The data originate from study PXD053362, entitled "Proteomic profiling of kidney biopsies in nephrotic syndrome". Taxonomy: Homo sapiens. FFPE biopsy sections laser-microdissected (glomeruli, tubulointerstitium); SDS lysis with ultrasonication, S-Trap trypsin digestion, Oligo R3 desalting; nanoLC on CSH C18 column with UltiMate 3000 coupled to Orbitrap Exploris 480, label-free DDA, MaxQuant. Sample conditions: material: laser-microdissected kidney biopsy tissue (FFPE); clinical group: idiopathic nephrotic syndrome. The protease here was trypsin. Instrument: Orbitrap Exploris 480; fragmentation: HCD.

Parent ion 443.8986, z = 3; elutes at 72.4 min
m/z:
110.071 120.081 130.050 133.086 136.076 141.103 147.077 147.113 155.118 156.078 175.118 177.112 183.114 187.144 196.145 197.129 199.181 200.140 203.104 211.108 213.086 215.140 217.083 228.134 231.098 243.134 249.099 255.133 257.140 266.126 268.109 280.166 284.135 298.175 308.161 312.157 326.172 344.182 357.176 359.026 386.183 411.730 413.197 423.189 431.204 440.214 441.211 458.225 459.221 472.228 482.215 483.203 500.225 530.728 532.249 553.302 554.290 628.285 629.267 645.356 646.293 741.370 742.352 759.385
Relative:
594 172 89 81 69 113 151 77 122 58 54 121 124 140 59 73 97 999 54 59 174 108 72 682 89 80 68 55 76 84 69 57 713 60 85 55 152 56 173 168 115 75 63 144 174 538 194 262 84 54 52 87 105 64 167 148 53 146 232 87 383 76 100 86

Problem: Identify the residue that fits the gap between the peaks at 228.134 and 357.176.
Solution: Gap: 129.042 | Match: glutamate (E) | Residue mass: 129.043

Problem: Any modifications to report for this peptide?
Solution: No reportable modification.

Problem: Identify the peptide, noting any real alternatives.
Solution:
#1 NIETIINTFHQ: 99%

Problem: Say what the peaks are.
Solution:
- imm(H), 110.071
- imm(F), 120.081
- y1-NH3, 130.050
- y1, 147.077
- internal TI-CO, 187.144
- internal TI-H2O, 197.129
- a2, 200.140
- internal ET-CO, 203.104
- b2-NH3, 211.108
- internal ET-H2O, 213.086
- internal TI, 215.140
- b2, 228.134
- internal ET, 231.098
- internal IE, 243.134
- y2-H2O, 266.126
- y2, 284.135
- internal IET-H2O, 326.172
- internal IET, 344.182
- b3, 357.176
- internal TFH, 386.183
- y3, 431.204
- b4-H2O, 440.214
- b4, 458.225
- internal NTFH, 500.225
- y4, 532.249
- b5-H2O, 553.302
- b5-NH3, 554.290
- y5-H2O, 628.285
- y5-NH3, 629.267
- y5, 646.293
- y6-H2O, 741.370
- y6-NH3, 742.352
- y6, 759.385